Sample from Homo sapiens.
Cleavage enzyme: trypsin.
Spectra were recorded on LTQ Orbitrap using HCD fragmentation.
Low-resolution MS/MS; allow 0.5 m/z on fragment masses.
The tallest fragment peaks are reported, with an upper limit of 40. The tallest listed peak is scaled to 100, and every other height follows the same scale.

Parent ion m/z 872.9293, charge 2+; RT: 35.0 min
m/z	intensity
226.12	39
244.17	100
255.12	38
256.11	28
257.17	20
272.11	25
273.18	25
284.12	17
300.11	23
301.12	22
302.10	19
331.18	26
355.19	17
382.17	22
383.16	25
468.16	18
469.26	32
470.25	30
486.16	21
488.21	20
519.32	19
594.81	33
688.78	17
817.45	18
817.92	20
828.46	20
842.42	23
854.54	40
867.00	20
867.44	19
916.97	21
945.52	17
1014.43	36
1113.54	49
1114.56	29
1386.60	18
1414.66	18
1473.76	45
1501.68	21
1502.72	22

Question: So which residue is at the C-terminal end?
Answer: Lysine (K)

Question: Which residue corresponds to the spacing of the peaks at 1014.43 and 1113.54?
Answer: A difference of 99.11 is observed; it matches valine (V), residue mass 99.07.

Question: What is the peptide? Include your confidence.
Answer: (-17.03)-QGSWDSRDVVLSTSPK
Estimated confidence: 0.99

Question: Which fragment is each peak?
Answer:
y2-H2O: 226.12
y2: 244.17
b3: 256.11
y3: 331.18
y5: 519.32
y11++: 594.81
y15++: 817.45
y9: 945.52
b9: 1014.43
b10: 1113.54
b10 M+1: 1114.56
b13: 1414.66
b14: 1501.68
b14 M+1: 1502.72